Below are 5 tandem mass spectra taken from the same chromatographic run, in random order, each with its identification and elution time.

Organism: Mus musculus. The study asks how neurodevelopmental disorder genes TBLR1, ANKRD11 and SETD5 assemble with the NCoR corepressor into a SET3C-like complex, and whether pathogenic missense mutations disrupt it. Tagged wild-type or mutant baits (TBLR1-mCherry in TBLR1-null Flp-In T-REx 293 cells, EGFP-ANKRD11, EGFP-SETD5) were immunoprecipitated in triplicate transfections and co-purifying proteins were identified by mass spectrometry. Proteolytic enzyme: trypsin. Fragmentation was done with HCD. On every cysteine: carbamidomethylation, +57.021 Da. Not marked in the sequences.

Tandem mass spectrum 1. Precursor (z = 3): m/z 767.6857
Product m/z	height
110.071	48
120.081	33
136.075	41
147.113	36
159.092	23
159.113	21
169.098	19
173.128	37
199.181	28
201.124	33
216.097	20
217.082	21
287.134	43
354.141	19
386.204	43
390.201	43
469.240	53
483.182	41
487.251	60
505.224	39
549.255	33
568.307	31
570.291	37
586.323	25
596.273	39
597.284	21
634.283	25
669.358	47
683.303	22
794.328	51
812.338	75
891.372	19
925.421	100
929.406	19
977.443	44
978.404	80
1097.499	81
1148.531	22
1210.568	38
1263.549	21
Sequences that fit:
1) SEHEISEIIDGLSEQEN[Deamidated]NEK - fairly confident
Matched peaks:
Imm-H	110.071
y1	147.113
IS-CO internal	173.128
IS internal	201.124
b2	217.082
b3	354.141
y3	390.201
b4	483.182
y4	505.224
b5	596.273
b6	683.303
b7-H2O	794.328
b7	812.338
y7	891.372
b8	925.421
y8	978.404
b11	1210.568
y11	1263.549
Eluted at 95.6 min

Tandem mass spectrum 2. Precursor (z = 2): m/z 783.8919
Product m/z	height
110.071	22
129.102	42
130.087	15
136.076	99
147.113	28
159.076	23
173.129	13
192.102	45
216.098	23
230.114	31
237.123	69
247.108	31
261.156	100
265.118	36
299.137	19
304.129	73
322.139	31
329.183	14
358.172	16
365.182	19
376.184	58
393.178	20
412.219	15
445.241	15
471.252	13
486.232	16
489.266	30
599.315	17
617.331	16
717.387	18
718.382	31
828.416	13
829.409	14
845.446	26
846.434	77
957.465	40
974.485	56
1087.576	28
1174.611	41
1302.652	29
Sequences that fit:
1) YTGASLQGATQLN[Deamidated]NK - fairly confident
2) YTGASLQGATQLNN[Deamidated]K - doubtful
Matched peaks (best match):
y1-H2O	129.102
y1-NH3	130.087
Imm-Y	136.076
y1	147.113
TG internal	159.076
GAS internal	216.098
TQ internal	230.114
a2	237.123
b2-H2O	247.108
y2	261.156
b2	265.118
b3-H2O	304.129
b3	322.139
SLQ internal	329.183
y3-H2O	358.172
a4	365.182
y3	376.184
b4	393.178
y4	489.266
y5	617.331
y6	718.382
y8-H2O	828.416
y8-NH3	829.409
y8	846.434
y9-NH3	957.465
y9	974.485
y10	1087.576
y11	1174.611
y13	1302.652
Eluted at 67.4 min

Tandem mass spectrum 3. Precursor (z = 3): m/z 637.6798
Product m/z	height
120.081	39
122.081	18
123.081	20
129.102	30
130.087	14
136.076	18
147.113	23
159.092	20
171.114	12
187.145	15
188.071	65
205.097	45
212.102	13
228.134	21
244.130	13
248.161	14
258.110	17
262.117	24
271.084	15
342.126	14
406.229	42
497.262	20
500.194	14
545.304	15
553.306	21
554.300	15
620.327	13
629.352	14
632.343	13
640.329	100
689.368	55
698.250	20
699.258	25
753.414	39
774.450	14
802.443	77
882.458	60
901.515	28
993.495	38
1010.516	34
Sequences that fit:
1) EKLGFAGVVQEISFGTTK - confident
Matched peaks:
Imm-F	120.081
y1-H2O	129.102
y1-NH3	130.087
y1	147.113
LG internal	171.114
GF internal	205.097
VQ internal	228.134
y2	248.161
QE internal	258.110
y4	406.229
y6	640.329
y7	753.414
a8	774.450
b8	802.443
y8	882.458
b9	901.515
y9-NH3	993.495
y9	1010.516
Eluted at 117.4 min

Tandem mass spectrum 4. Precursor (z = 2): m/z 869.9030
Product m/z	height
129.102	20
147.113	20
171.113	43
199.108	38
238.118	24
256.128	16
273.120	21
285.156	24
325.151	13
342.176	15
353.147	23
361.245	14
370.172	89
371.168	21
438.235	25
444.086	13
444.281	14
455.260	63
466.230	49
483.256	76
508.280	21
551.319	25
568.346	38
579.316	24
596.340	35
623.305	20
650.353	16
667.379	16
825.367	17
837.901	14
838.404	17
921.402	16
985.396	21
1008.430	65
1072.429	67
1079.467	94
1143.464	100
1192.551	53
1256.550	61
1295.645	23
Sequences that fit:
1) PTGNLLASCSDDM[Oxidation]TLK - confident
Matched peaks:
y1-H2O	129.102
y1	147.113
a2	171.113
b2	199.108
b3-H2O	238.118
b3	256.128
TGN internal	273.120
GNL internal	285.156
a4	342.176
b4-NH3	353.147
y3	361.245
b4	370.172
y4-CH4SO	444.281
a5	455.260
b5-NH3	466.230
b5	483.256
y4	508.280
a6	568.346
b6-NH3	579.316
b6	596.340
y5	623.305
b7-NH3	650.353
b7	667.379
y7	825.367
prec-CH4SO²⁺	837.901
prec-CH4SO²⁺ iso1	838.404
y8-CH4SO	921.402
y8	985.396
y9-CH4SO	1008.430
y9	1072.429
y10-CH4SO	1079.467
y10	1143.464
y11-CH4SO	1192.551
y11	1256.550
Eluted at 74.1 min

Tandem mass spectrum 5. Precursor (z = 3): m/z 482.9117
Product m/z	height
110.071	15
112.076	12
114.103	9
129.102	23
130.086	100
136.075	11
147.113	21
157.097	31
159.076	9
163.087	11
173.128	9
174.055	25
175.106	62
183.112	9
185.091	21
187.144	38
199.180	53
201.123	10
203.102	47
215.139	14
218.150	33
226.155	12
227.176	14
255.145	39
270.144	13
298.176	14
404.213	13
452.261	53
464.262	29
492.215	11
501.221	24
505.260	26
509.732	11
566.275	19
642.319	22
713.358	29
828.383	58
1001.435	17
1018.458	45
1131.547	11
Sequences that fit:
1) TTIIW[Trp->Kynurenin]DAHTGEAK - fairly confident
Matched peaks:
Imm-H	110.071
y1-H2O	129.102
y1-NH3	130.086
y1	147.113
TG internal	159.076
a2	175.106
b2-H2O	185.091
TI-CO internal	187.144
II-CO internal	199.180
y2-NH3	201.123
b2	203.102
TI internal	215.139
y2	218.150
II internal	227.176
b3-H2O	298.176
y4	404.213
y9-NH3²⁺	501.221
y5	505.260
y9²⁺	509.732
y10²⁺	566.275
y6	642.319
y7	713.358
y8	828.383
y9-NH3	1001.435
y9	1018.458
y10	1131.547
Eluted at 61.6 min